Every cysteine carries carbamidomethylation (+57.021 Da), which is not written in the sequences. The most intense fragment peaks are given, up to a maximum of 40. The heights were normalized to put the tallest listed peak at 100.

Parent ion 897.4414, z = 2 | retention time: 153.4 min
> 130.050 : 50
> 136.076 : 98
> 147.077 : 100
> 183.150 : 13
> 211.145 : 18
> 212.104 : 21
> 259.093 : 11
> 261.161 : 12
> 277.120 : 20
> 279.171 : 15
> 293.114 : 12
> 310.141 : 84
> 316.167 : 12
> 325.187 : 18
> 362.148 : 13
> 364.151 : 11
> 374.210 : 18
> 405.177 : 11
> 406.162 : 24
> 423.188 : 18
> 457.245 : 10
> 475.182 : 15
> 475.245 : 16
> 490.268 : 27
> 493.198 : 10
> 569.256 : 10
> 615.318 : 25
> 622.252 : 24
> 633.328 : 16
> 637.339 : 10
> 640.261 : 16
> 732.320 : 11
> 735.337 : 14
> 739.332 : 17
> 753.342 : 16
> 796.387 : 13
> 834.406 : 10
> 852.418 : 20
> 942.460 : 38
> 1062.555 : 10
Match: VSFEEFLPIYTSAYQ
Conf.: 90%
Lower-ranked matches: none close
Elemental formula: C86H120N16O26 | Theoretical neutral mass: 1792.8560 Da | Backbone bonds with an ion: 6 of 14 | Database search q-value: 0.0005 | Protein: EF-hand domain-containing protein (NEMVEDRAFT_v1g177611, A7RGK2) | Position in protein: 63-77 | Specificity: one end was not made by the enzyme | Residues the ladder does not order: V1-F6, P8-I9, T11-A13
Labelled peaks:
- 130.050: y1-NH3
- 136.076: imm. Y
- 147.077: y1
- 183.150: internal-LP-CO
- 211.145: internal-LP
- 259.093: internal-EE
- 261.161: internal-FL
- 277.120: internal-FE
- 293.114: y2-NH3
- 310.141: y2
- 316.167: b3-H2O
- 364.151: y3-NH3
- 374.210: internal-PIY
- 406.162: internal-FEE
- 423.188: internal-YTSA
- 493.198: internal-SFEE
- 569.256: y5
- 633.328: internal-PIYTSA
- 732.320: y6
- 739.332: b6
- 834.406: b7-H2O
- 852.418: b7
- 942.460: y8
- 1062.555: b9

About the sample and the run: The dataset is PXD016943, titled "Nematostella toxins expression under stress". Organism(s): Nematostella vectensis. Conditions of this sample: material: whole polyps (3 females pooled); strain: North Carolina population; treatment: control (20 °C, normal conditions). Digestion enzyme: trypsin. Instrument used: Q Exactive. Fragmentation used: HCD.